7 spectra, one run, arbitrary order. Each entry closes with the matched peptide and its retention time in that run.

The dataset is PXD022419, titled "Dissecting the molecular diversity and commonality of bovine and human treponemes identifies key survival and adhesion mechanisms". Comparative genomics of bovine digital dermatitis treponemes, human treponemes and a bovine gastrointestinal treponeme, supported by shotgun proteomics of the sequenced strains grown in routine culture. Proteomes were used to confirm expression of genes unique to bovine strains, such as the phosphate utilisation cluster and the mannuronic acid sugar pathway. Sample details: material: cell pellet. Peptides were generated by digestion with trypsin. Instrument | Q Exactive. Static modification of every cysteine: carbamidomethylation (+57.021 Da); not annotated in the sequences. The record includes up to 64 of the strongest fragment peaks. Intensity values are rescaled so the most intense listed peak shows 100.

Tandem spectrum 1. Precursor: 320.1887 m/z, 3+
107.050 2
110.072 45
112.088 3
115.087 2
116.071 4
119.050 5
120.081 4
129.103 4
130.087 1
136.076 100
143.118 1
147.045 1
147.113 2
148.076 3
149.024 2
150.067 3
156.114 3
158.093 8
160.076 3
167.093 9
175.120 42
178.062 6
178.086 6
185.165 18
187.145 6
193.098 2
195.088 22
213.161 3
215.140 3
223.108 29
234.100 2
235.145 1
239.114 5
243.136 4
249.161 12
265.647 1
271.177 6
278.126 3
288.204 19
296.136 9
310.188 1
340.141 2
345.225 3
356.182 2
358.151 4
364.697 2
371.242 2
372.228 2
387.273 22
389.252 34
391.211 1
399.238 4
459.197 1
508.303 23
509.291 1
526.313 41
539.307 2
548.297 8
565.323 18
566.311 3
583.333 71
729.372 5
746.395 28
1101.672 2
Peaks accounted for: 175.120 y1, 288.204 y2, 389.252 y3, 526.313 y4, 583.333 y5, 746.395 y6, 213.161 b2, 158.093 y1-NH3, 271.177 y2-NH3, 371.242 y3-H2O, 372.228 y3-NH3, 508.303 y4-H2O, 565.323 y5-H2O, 566.311 y5-NH3, 729.372 y6-NH3, 364.697 y6-H2O 2+, 185.165 a2, 167.093 int. GH-CO, 187.145 int. TL-CO, 195.088 int. GH, 215.140 int. TL, 239.114 int. HT, 278.126 int. GHT-H2O, 296.136 int. GHT, 358.151 int. YGH, 459.197 int. YGHT, 110.072 H immonium, 112.088 R-NH3 immonium, 136.076 Y immonium
Leading candidate: VLYGHTLR
Confidence: 99%
RT: 25.9 min

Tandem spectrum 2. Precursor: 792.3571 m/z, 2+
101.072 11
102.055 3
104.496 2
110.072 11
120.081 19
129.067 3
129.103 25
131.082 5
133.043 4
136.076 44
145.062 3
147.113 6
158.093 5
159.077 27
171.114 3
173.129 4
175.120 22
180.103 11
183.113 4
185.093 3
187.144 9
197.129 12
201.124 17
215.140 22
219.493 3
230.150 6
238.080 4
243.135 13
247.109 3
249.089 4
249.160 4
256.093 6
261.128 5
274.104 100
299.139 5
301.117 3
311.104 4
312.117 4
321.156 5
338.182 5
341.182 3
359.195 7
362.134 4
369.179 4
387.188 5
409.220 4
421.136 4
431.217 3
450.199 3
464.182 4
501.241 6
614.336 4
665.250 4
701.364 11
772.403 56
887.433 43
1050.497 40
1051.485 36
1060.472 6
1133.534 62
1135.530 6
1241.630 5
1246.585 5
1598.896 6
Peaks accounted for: 175.120 y1, 338.182 y2, 501.241 y3, 614.336 y4, 701.364 y5, 772.403 y6, 887.433 y7, 1050.497 y8, 159.077 b2, 274.104 b3, 387.188 b4, 158.093 y1-NH3, 321.156 y2-NH3, 1133.534 y9-CH4SO, 256.093 b3-H2O, 369.179 b4-H2O, 131.082 a2, 359.195 a4, 173.129 int. SL-CO, 183.113 int. SL-H2O, 201.124 int. SL, 261.128 int. IM[Oxidation], 311.104 int. M[Oxidation]Y, 136.076 Y immonium
Leading candidate: TGDIM[Oxidation]YDASLYYR
Confidence: 99%
RT: 50.3 min

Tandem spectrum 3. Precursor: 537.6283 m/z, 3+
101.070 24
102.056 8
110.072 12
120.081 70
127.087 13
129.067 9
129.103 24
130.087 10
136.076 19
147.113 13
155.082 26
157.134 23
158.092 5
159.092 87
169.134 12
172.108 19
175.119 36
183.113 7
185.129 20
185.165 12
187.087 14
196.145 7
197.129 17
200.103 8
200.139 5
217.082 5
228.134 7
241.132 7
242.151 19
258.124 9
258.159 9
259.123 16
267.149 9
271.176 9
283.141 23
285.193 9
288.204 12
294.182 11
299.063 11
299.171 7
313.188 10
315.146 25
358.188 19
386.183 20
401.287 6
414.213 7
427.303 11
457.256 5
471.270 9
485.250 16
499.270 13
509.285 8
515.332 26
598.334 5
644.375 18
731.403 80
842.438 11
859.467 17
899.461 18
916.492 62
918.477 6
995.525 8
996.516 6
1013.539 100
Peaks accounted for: 175.119 y1, 288.204 y2, 401.287 y3, 515.332 y4, 644.375 y5, 731.403 y6, 859.467 y7, 916.492 y8, 1013.539 y9, 185.129 b2, 242.151 b3, 313.188 b4, 499.270 b5, 598.334 b6, 158.092 y1-NH3, 271.176 y2-NH3, 842.438 y7-NH3, 899.461 y8-NH3, 995.525 y9-H2O, 996.516 y9-NH3, 157.134 a2, 285.193 a4, 471.270 a5, 127.087 int. PG-CO, 129.067 int. AG, 155.082 int. PG, 169.134 int. VP-CO, 197.129 int. VP, 200.103 int. AGA, 200.139 int. NL-CO, 217.082 int. SE, 228.134 int. NL, 258.124 int. AW, 283.141 int. PGQ, 315.146 int. GAW, 386.183 int. AGAW, 414.213 int. GAWV, 101.070 Q immonium, 102.056 E immonium, 159.092 W immonium
Leading candidate: IAGAWVPGQSENLLR
Confidence: 99%
RT: 56.3 min

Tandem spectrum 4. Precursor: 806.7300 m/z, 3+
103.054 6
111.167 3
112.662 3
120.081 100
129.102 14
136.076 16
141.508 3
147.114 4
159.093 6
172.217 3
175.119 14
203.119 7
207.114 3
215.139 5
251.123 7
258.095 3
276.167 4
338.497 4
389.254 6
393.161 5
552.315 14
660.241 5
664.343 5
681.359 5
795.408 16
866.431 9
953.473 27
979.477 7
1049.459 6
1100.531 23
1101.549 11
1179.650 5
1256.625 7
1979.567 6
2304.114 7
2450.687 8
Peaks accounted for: 175.119 y1, 276.167 y2, 389.254 y3, 552.315 y4, 681.359 y5, 795.408 y6, 866.431 y7, 953.473 y8, 1100.531 y9, 1256.625 y11, 393.161 b3, 1049.459 b9, 664.343 y5-NH3, 251.123 a2, 215.139 int. LT, 120.081 F immonium, 136.076 Y immonium
Leading candidate: FMNIEGEDLIGVFSANEYLTR
Confidence: 99%
RT: 81.1 min

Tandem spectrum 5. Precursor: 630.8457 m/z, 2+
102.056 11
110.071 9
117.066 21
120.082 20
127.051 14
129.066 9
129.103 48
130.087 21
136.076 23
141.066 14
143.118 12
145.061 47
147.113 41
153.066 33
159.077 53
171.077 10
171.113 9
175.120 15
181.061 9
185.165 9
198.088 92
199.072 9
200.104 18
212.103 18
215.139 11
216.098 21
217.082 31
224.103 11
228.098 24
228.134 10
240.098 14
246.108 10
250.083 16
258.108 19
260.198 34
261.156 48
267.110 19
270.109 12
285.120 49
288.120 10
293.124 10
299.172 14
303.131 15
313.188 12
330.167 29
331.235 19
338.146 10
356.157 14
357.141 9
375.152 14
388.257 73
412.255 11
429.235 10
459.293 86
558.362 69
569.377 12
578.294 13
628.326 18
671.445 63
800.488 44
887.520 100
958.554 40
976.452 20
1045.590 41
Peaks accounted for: 147.113 y1, 260.198 y2, 331.235 y3, 388.257 y4, 459.293 y5, 558.362 y6, 671.445 y7, 800.488 y8, 887.520 y9, 958.554 y10, 1045.590 y11, 145.061 b2, 216.098 b3, 303.131 b4, 129.103 y1-H2O, 130.087 y1-NH3, 127.051 b2-H2O, 198.088 b3-H2O, 285.120 b4-H2O, 356.157 b5-H2O, 117.066 a2, 129.066 int. AG, 141.066 int. SA-H2O, 143.118 int. VA-CO, 159.077 int. SA, 171.113 int. VA, 199.072 int. SE-H2O, 200.104 int. AGA, 217.082 int. SE, 228.098 int. SAS-H2O, 228.134 int. VAG, 246.108 int. SAS, 270.109 int. ASE-H2O, 288.120 int. ASE, 299.172 int. VAGA, 313.188 int. AGAL, 330.167 int. SEI, 375.152 int. SASE, 429.235 int. SEIV, 102.056 E immonium
Leading candidate: GSASASEIVAGALK
Confidence: 99%
RT: 46.2 min

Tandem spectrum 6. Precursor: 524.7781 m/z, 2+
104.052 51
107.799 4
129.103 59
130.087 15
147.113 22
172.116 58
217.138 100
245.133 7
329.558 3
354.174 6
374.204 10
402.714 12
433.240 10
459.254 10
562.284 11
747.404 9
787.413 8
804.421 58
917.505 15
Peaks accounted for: 147.113 y1, 433.240 y4, 562.284 y5, 747.404 y7, 374.204 y7 2+, 804.421 y8, 402.714 y8 2+, 917.505 y9, 459.254 y9 2+, 245.133 b2, 129.103 y1-H2O, 130.087 y1-NH3, 217.138 a2, 104.052 M immonium
Leading candidate: MLGGKENTAK
Confidence: 99%
RT: 15.1 min

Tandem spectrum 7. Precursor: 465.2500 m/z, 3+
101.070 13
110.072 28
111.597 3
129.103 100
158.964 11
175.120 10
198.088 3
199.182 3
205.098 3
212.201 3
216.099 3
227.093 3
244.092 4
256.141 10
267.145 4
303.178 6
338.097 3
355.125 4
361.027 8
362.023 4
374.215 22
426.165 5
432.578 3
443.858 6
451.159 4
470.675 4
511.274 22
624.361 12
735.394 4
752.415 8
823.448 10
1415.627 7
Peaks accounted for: 175.120 y1, 303.178 y2, 374.215 y3, 511.274 y4, 256.141 y4 2+, 624.361 y5, 752.415 y6, 823.448 y7, 735.394 y6-NH3, 101.070 Q immonium, 110.072 H immonium
Leading candidate: AKQNEAQLHAQR
Confidence: 98%
RT: 14.2 min